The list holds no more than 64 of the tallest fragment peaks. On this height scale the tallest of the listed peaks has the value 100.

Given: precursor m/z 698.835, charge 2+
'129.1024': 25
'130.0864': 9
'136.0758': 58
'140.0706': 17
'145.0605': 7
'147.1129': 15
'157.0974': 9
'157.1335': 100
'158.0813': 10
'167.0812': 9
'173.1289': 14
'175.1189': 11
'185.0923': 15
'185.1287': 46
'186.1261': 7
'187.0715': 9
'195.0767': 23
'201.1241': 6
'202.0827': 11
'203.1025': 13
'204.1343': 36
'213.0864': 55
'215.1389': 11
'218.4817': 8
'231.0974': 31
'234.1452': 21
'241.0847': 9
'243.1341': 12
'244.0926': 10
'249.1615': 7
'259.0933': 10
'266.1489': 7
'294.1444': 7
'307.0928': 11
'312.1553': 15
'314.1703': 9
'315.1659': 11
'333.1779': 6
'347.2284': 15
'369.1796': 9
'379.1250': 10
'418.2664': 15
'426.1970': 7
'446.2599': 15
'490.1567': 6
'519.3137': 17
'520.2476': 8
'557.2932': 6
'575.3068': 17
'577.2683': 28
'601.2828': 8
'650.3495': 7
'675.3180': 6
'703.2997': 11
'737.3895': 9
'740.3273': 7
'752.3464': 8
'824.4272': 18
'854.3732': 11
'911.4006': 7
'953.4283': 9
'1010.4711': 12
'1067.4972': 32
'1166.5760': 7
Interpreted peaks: 147.1129 (y(1) +K); 234.1452 (y(2) +S); 347.2284 (y(3) +L); 418.2664 (y(4) +A); 519.3137 (y(5) +T); 650.3495 (y(6) +M); 737.3895 (y(7) +S); 824.4272 (y(8) +S); 1010.4711 (y(10) +GE); 1067.4972 (y(11) +G); 1166.5760 (y(12) +V); 231.0974 (b(2) +ET); 129.1024 (y(1)-H2O); 130.0864 (y(1)-NH3); 213.0864 (b(2)-H2O); 312.1553 (b(3)-H2O); 369.1796 (b(4)-H2O); 426.1970 (b(5)-H2O); 203.1025 (a(2)); 244.0926 (internal-GGE); 315.1659 (internal-TVGG)
Call: ETVGGESSMTALSK (99%)
Modified residues: none; Theoretical neutral mass: 1395.6552 Da; Share of listed intensity explained: 36%; Backbone bonds with an ion: 11 of 13; Source protein: Elongation factor 2 (COT3, A0A8H4IDG8); Protein positions: 561-574; Organism: Aspergillus fumigatus; Residues the ladder does not order: E1-T2, G5-E6

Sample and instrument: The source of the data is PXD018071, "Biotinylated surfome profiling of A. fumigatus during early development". Biological source: Aspergillus fumigatus CEA10. Sample details: strain: CEA10; extract: SDS buffer extract. The proteins underwent trypsin digestion. Which instrument? Q Exactive HF.